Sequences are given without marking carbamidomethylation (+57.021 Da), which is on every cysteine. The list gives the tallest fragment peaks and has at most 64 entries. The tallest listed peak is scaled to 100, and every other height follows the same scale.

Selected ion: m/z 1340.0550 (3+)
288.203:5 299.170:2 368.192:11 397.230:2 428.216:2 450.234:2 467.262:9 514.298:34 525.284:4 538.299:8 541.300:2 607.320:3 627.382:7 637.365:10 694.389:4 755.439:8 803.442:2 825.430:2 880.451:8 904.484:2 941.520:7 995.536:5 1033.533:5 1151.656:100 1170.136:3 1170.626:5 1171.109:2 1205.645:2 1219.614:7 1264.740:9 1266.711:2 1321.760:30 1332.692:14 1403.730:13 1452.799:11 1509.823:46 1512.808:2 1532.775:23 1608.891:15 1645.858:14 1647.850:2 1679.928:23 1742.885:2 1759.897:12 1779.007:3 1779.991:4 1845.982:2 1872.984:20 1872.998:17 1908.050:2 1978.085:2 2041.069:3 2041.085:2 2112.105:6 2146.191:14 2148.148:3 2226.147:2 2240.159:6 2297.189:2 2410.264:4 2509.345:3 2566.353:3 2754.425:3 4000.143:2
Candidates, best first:
1) LQVEHPVTEWIAEINLPAAQVAVGMGIPLWQIPEIR (confidence 0.50)
2) LQVEHPVTEWIAEINLPAAQVAVGMGIPLWQIPELR (confidence 0.50)
These differ only by I and L, which have the same mass.
Measured neutral mass: 4017.143 Da
Annotation under the best match: [(288.20, "y(2)"), (299.17, "int(AQV)"), (368.19, "int(PAAQ)"), (428.22, "int(AEIN)"), (467.26, "int(PAAQV)"), (514.30, "y(4)"), (525.28, "int(PLWQ)"), (538.30, "int(PAAQVA)"), (607.32, "b(5)"), (627.38, "y(5)"), (755.44, "y(6)"), (803.44, "b(7)"), (880.45, "b(15)++"), (904.48, "b(8)"), (941.52, "y(7)"), (1033.53, "b(9)"), (1151.66, "y(9)"), (1205.65, "b(22)++"), (1219.61, "b(10)"), (1264.74, "y(10)"), (1321.76, "y(11)"), (1332.69, "b(11)"), (1403.73, "b(12)"), (1452.80, "y(12)"), (1509.82, "y(13)"), (1532.78, "b(13)"), (1608.89, "y(14)"), (1645.86, "b(14)"), (1679.93, "y(15)"), (1742.89, "b(15)-NH3"), (1759.90, "b(15)"), (1779.01, "y(16)"), (1872.98, "b(16)"), (1978.09, "y(18)"), (2041.07, "b(18)"), (2112.11, "b(19)"), (2146.19, "y(20)"), (2240.16, "b(20)"), (2410.26, "b(22)"), (2509.35, "b(23)"), (2566.35, "b(24)"), (2754.43, "b(26)")]

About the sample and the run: Derived from Arabidopsis thaliana. Recorded for this sample: strain: Col-0; material: root; treatment: biotin 150 µM, 1 h; extract: streptavidin pull-down of biotinylated proteins. Digested with trypsin. Recorded on Q Exactive HF. Where isotope peaks gave a fragment's charge, it was converted to its singly charged m/z.